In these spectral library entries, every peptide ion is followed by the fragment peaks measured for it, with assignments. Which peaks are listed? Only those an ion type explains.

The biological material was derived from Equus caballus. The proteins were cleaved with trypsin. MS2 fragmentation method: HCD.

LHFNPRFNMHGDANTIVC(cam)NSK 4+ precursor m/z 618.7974
147.113:0.128 = y1
187.144:0.143 = int(TI-28)
215.139:0.100 = int(TI)
216.099:0.073 = int(NT)
223.156:0.287 = a2
234.146:0.216 = y2
251.150:0.857 = b2
257.140:0.076 = int(HF-28)
260.107:0.141 = int(VC(cam))
275.081:0.123 = int(C(cam)N)
285.134:0.098 = int(HF)
310.115:0.067 = int(HGD)
331.161:0.087 = y3-17
348.188:0.279 = y3
362.113:0.074 = int(C(cam)NS)
398.219:0.208 = b3
489.563:0.201 = b12(3+)
508.219:0.626 = y4
551.255:0.101 = b14(3+)
590.265:0.072 = y5-17
607.288:1.000 = y5
720.372:0.281 = y6
733.842:0.196 = b12(2+)
769.360:0.121 = b13(2+)
821.425:0.124 = y7
826.386:0.129 = b14(2+)
867.899:0.100 = b15-18(2+)
868.402:0.144 = b15-18(2+) isotope
1157.574:0.083 = b9
Confidence in the match: almost certain

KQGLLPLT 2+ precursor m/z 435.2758
215.139:0.269 = y2-18
240.134:0.076 = b2-17
257.161:0.073 = b2
299.172:0.174 = int(QGL)
312.192:0.238 = y3-18
330.201:0.084 = y3
399.271:0.055 = a4
412.255:0.079 = int(QGLL)
427.267:0.156 = b4
512.358:0.148 = a5
522.338:0.057 = b5-18
523.324:0.091 = b5-17
540.350:1.000 = b5
637.402:0.070 = b6
750.491:0.044 = b7
Confidence in the match: almost certain

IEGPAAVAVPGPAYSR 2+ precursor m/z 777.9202
155.082:0.111 = int(GP)
169.097:0.066 = int(PA)
175.119:0.045 = y1
187.072:0.049 = int(EG)
215.138:0.089 = a2
226.118:0.103 = int(GPA)
240.134:0.110 = int(PAA)
252.134:0.021 = int(PGP)
266.114:0.039 = int(EGP-18)
284.124:0.057 = int(EGP)
297.155:0.075 = int(GPAA)
300.154:0.039 = b3
323.172:0.054 = int(PGPA)
339.203:0.047 = int(PAAV)
341.218:0.052 = int(AVAV)
351.204:0.040 = int(VPGP)
355.160:0.023 = int(EGPA)
408.188:0.115 = y3-17
410.240:0.062 = int(PAAVA)
450.235:0.021 = b5-18
468.247:0.050 = b5
486.237:0.023 = int(PGPAY)
539.284:0.022 = b6
650.327:0.049 = y6
730.355:0.099 = y7-17
747.379:1.000 = y7
846.444:0.196 = y8
917.485:0.549 = y9
1016.554:0.334 = y10
1087.591:0.154 = y11
1141.594:0.052 = y12-17
1158.624:0.065 = y12
1255.692:0.039 = y13
1312.700:0.072 = y14
Confidence in the match: almost certain

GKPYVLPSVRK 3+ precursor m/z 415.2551
147.113:0.261 = y1
169.097:0.118 = b2-17
186.124:0.153 = b2
293.687:0.141 = y5(2+)
360.192:0.438 = int(PYV)
402.282:0.089 = y3
440.261:0.096 = int(PSVR)
488.285:0.053 = int(KPYV)
489.312:0.310 = y4
517.313:0.096 = a5
528.285:0.096 = b5-17
545.312:0.145 = b5
568.355:0.051 = y5-18
569.343:0.101 = y5-17
586.367:1.000 = y5
699.454:0.190 = y6
798.525:0.196 = y7
961.589:0.086 = y8
Confidence in the match: almost certain